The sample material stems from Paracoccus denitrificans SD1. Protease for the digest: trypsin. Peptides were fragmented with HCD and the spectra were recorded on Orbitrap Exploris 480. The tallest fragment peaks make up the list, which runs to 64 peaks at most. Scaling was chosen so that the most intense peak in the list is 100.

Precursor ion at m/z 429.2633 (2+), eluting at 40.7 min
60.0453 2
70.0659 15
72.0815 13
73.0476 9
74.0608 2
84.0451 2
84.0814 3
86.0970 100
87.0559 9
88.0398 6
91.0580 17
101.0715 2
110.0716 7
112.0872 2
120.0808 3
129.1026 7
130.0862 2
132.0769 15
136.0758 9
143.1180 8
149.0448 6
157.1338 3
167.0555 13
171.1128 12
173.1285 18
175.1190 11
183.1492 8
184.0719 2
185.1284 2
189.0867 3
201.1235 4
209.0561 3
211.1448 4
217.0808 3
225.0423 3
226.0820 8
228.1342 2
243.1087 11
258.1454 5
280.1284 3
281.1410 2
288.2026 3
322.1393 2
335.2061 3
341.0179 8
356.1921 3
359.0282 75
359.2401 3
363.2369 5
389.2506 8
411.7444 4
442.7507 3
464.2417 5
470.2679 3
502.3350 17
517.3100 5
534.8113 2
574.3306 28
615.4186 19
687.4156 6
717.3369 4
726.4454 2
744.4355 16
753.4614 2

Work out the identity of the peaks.
y1 +R at 175.1190, y2 +L at 288.2026, y3 +A at 359.2401, y5 +SA at 517.3100, y6 +G at 574.3306, y7 +L at 687.4156, y8 +G at 744.4355, b2 +LG at 171.1128, y7-H2O^2 at 335.2061, a2 at 143.1180, internal GLG at 228.1342, internal LGS at 258.1454, imm S at 60.0453, imm L/I at 86.0970, imm R-NH3 at 112.0872

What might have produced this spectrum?
LGLGSAALR 98%
Probably mixed in: NQLLTIR, charge 2, m/z 429.26; its peaks: b2 at 243.1087, b3 at 356.1921, y3 at 389.2506, y4 at 502.3350, y5 at 615.4186